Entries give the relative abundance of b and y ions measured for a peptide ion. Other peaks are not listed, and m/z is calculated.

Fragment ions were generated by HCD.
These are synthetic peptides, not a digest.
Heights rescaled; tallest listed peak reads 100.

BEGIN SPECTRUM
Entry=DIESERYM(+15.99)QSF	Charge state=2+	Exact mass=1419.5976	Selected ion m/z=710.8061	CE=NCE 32
166.086=78 [y1];
229.118=100 [b2];
253.118=67 [y2];
358.161=28 [b3];
365.672=2 [b6^2];
381.177=8 [y3];
445.193=5 [b4];
520.721=4 [b8^2];
528.212=5 [y4];
532.229=2 [y8^2];
596.751=4 [y9^2];
628.267=4 [b10^2];
691.276=2 [y5];
730.337=31 [b6];
847.377=14 [y6];
893.400=21 [b7];
976.419=25 [y7];
1040.435=43 [b8];
1063.451=51 [y8];
1168.494=23 [b9];
1192.494=51 [y9];
1255.526=5 [b10]
END SPECTRUM

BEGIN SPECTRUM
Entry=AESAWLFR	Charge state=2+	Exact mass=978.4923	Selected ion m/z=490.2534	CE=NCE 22
175.119=4 [y1];
201.087=58 [b2];
288.119=10 [b3];
311.179=4 [y4^2];
322.187=13 [y2];
359.156=5 [b4];
390.214=5 [y6^2];
435.271=20 [y3];
454.735=2 [y7^2];
545.235=3 [b5];
621.351=37 [y4];
658.320=2 [b6];
692.388=16 [y5];
779.420=100 [y6];
908.462=2 [y7]
END SPECTRUM

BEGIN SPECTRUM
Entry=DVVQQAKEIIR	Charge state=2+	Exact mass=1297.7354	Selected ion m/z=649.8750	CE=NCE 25
175.119=20 [y1];
215.103=44 [b2];
288.203=10 [y2];
314.171=25 [b3];
401.287=14 [y3];
429.264=4 [y7^2];
442.230=9 [b4];
493.293=39 [y8^2];
530.330=19 [y4];
542.827=100 [y9^2];
570.288=9 [b5];
592.362=35 [y10^2];
658.425=22 [y5];
729.462=36 [y6];
857.520=45 [y7];
898.463=8 [b8];
985.579=38 [y8];
1011.547=5 [b9];
1084.647=10 [y9];
1124.631=8 [b10]
END SPECTRUM

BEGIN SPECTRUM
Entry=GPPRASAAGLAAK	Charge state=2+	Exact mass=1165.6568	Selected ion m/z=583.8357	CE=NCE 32
147.113=83 [y1];
155.081=11 [b2];
218.150=100 [y2];
252.134=3 [b3];
289.187=54 [y3];
354.693=3 [b8^2];
383.204=15 [b9^2];
402.271=6 [y4];
408.235=8 [b4];
439.746=44 [b10^2];
459.293=8 [y5];
475.264=36 [b11^2];
479.272=4 [b5];
506.799=4 [y11^2];
510.783=4 [b12^2];
530.330=7 [y6];
555.325=7 [y12^2];
601.367=3 [y7];
637.342=10 [b7];
688.399=3 [y8];
708.379=17 [b8];
759.436=11 [y9];
765.400=57 [b9];
878.484=71 [b10];
949.521=94 [b11];
1012.590=8 [y11];
1020.559=75 [b12]
END SPECTRUM

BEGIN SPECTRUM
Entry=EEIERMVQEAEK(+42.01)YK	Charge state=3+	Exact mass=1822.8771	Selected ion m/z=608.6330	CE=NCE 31
147.113=21 [y1];
259.092=27 [b2];
310.176=50 [y2];
340.684=5 [y5^2];
480.282=45 [y3];
609.324=60 [y4];
657.320=7 [b5];
662.340=29 [y10^2];
680.361=80 [y5];
726.861=62 [y11^2];
783.403=100 [y12^2];
788.361=8 [b6];
809.404=85 [y6];
847.925=14 [y13^2];
887.429=17 [b7];
937.463=41 [y7];
1015.488=2 [b8];
1036.531=6 [y8];
1144.530=2 [b9]
END SPECTRUM

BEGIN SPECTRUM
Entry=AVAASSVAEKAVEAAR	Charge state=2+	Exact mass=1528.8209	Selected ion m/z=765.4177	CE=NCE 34
171.113=50 [b2];
175.119=21 [y1];
242.150=68 [b3];
313.187=22 [b4];
317.193=16 [y3];
400.219=8 [b5];
446.236=9 [y4];
472.762=5 [y9^2];
487.251=9 [b6];
522.296=6 [y10^2];
545.304=15 [y5];
565.812=11 [y11^2];
609.328=20 [y12^2];
616.341=34 [y6];
644.846=16 [y13^2];
680.365=36 [y14^2];
729.899=7 [y15^2];
744.436=37 [y7];
873.479=38 [y8];
944.516=100 [y9];
985.531=3 [b11];
1043.584=37 [y10];
1130.616=38 [y11];
1217.648=61 [y12];
1288.686=23 [y13];
1359.723=23 [y14]
END SPECTRUM

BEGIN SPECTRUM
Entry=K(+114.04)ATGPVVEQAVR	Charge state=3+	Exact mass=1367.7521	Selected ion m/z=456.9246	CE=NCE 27
175.119=20 [y1];
237.145=2 [y4^2];
274.187=10 [y2];
285.156=9 [b5^2];
301.666=3 [y5^2];
314.182=5 [b2];
334.690=2 [b6^2];
345.224=24 [y3];
351.201=5 [y6^2];
384.224=4 [b7^2];
415.230=5 [b3];
449.261=4 [y8^2];
472.251=53 [b4];
473.283=58 [y4];
569.304=12 [b5];
602.326=100 [y5];
668.373=93 [b6];
701.394=54 [y6];
767.441=22 [b7];
800.462=6 [y7];
896.484=4 [b8]
END SPECTRUM

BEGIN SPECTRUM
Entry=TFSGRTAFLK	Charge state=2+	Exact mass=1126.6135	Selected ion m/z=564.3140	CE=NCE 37
147.113=86 [y1];
249.123=22 [b2];
260.197=30 [y2];
336.155=2 [b3];
361.185=4 [b7^2];
407.265=6 [y3];
440.256=5 [y8^2];
478.302=2 [y4];
491.261=4 [b9^2];
513.790=13 [y9^2];
549.278=11 [b5];
579.350=3 [y5];
650.326=7 [b6];
721.363=49 [b7];
735.451=2 [y6];
792.473=12 [y7];
868.431=99 [b8];
879.505=100 [y8];
981.515=22 [b9];
1026.573=11 [y9]
END SPECTRUM